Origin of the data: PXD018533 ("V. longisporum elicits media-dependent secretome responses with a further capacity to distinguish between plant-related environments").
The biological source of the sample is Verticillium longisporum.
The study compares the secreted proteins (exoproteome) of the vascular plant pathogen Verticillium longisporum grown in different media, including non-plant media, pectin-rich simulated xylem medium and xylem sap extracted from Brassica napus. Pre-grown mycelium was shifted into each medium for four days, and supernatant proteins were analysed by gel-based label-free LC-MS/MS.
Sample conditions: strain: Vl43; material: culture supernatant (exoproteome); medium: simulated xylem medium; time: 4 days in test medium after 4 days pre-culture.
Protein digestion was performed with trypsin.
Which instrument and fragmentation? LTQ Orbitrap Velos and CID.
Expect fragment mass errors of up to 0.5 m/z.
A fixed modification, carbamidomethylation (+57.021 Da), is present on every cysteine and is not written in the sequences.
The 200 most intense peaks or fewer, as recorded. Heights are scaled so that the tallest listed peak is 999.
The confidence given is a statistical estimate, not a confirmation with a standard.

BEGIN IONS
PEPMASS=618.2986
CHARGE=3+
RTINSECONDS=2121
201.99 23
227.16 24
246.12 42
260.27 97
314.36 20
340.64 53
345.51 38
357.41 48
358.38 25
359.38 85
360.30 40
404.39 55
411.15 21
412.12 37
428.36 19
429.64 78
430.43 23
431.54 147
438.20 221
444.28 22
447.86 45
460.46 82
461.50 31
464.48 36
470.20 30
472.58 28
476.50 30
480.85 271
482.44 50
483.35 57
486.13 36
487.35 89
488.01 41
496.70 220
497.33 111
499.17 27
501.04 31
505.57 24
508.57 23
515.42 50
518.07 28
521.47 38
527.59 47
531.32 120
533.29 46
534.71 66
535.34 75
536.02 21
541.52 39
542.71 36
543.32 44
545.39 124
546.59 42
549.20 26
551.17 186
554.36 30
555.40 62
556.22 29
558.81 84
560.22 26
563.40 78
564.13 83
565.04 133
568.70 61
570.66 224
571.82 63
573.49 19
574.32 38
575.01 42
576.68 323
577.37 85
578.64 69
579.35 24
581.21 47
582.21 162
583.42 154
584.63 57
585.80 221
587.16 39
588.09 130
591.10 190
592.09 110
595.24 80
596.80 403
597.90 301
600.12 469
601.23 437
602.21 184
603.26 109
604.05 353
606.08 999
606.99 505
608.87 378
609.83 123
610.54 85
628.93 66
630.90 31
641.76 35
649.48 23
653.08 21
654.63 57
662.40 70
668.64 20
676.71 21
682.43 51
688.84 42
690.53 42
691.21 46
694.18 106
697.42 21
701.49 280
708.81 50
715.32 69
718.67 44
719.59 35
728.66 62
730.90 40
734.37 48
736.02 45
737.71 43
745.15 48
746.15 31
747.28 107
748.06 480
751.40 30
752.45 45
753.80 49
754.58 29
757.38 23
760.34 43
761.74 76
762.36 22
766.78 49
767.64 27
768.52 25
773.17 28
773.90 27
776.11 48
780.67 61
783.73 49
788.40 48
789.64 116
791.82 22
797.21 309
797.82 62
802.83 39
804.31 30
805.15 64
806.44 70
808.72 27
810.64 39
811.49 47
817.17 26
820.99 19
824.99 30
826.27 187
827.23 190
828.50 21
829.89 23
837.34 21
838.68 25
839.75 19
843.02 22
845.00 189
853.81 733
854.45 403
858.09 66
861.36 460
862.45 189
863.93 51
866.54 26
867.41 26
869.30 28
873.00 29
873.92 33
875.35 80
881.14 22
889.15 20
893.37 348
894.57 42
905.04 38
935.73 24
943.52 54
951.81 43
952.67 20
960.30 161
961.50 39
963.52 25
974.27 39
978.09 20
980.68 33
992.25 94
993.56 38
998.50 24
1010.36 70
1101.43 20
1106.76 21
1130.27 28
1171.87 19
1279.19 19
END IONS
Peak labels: 260.27 -> y2; 359.38 -> y3; 431.54 -> y7++; 438.20 -> b9-H2O++; 480.85 -> y8++; 496.70 -> b10++; 531.32 -> b5-H2O; 549.20 -> b5; 576.68 -> b11++; 701.49 -> y6; 747.28 -> y14++; 748.06 -> b14++; 797.21 -> b15++; 827.23 -> y15++; 845.00 -> b16-H2O++; 853.81 -> b16++; 861.36 -> y7; 862.45 -> y7 M+1; 875.35 -> b9-H2O; 893.37 -> b9; 894.57 -> b9 M+1; 992.25 -> b10
Proposed sequence: LSCSTADSAVCDNIVIK
Probability: 0.99
Modifications: only the fixed ones; Calculated monoisotopic mass: 1851.8706 Da; Precursor error: +1.8 ppm; Intensity explained: 28%; Cleavages seen: 9 of 16; Order not fixed by the main ion series: L1-S2, S4-T5, A6-A9, D12-I14